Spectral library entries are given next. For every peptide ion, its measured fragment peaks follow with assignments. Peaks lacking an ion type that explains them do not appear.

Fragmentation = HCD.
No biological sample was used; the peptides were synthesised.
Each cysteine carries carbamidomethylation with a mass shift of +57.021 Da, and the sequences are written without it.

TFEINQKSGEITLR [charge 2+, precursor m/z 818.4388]
moz: 175.119 int: 31 assignment: y1
moz: 221.128 int: 17 assignment: a2
moz: 249.123 int: 24 assignment: b2
moz: 378.166 int: 44 assignment: b3
moz: 389.250 int: 14 assignment: y3
moz: 491.249 int: 13 assignment: b4
moz: 502.334 int: 9 assignment: y4
moz: 573.318 int: 18 assignment: y10^2
moz: 605.291 int: 6 assignment: b5
moz: 629.859 int: 31 assignment: y11^2
moz: 685.374 int: 7 assignment: y12-H2O^2
moz: 688.394 int: 18 assignment: y6
moz: 694.383 int: 35 assignment: y12^2
moz: 733.355 int: 10 assignment: b6
moz: 767.917 int: 6 assignment: y13^2
moz: 768.417 int: 8 assignment: y13^2 M+1
moz: 775.427 int: 79 assignment: y7
moz: 809.938 int: 100 assignment: parent-NH3^2
moz: 903.527 int: 35 assignment: y8
moz: 1005.504 int: 5 assignment: b9
moz: 1031.588 int: 16 assignment: y9
moz: 1128.606 int: 5 assignment: y10-NH3
moz: 1129.601 int: 5 assignment: y10-NH3 M+1
moz: 1134.541 int: 7 assignment: b10
moz: 1145.631 int: 36 assignment: y10
moz: 1247.623 int: 5 assignment: b11
moz: 1387.734 int: 5 assignment: y12
Match confidence: confident